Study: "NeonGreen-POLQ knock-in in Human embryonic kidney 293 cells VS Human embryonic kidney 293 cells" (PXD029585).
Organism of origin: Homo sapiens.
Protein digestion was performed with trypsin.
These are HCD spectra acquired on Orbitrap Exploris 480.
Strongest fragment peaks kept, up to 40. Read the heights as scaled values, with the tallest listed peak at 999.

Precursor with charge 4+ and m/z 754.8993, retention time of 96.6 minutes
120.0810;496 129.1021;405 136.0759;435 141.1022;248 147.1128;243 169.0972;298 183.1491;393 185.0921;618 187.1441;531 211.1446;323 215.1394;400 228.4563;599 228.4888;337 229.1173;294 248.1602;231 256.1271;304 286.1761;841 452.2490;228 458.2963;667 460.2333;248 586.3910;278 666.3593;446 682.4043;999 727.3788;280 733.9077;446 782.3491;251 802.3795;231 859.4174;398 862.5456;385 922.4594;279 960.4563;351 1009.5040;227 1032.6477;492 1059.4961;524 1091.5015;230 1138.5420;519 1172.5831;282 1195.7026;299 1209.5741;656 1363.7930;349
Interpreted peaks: 147.1128: y1+ +K | 248.1602: y2+ +T | 458.2963: y4+ +PI | 586.3910: y5+ +K | 862.5456: y7+ +YL | 1032.6477: y9+ +GL | 1195.7026: y10+ +Y | 1363.7930: y12+ +PA | 682.4043: y12++ | 733.9077: y13++ +C | 185.0921: b2+ +[+42.0106]-AA | 256.1271: b3+ +A | 922.4594: b9+ | 1009.5040: b10+ +S | 1138.5420: b11+ +E | 1209.5741: b12+ +A | 129.1021: y1-H2O+ | 452.2490: b5-H2O+ | 141.1022: int. PA-CO | 169.0972: int. PA | 183.1491: int. PI-CO | 187.1441: int. TI-CO | 211.1446: int. PI | 215.1394: int. TI | 229.1173: int. VE | 286.1761: int. ATI | 136.0759: imm. Y
Proposed sequence: [+42.0106]-AAATIVHDTSEAVELCPAYGLYLKPITK, high, 99%
Modified residues: acetylation on the N-terminus; Molecular formula: C137H218N32O42S; Theoretical neutral mass: 3015.5627 Da; Precursor error: +1.8 ppm; Organism: Homo sapiens; Observed mass: 3015.568 Da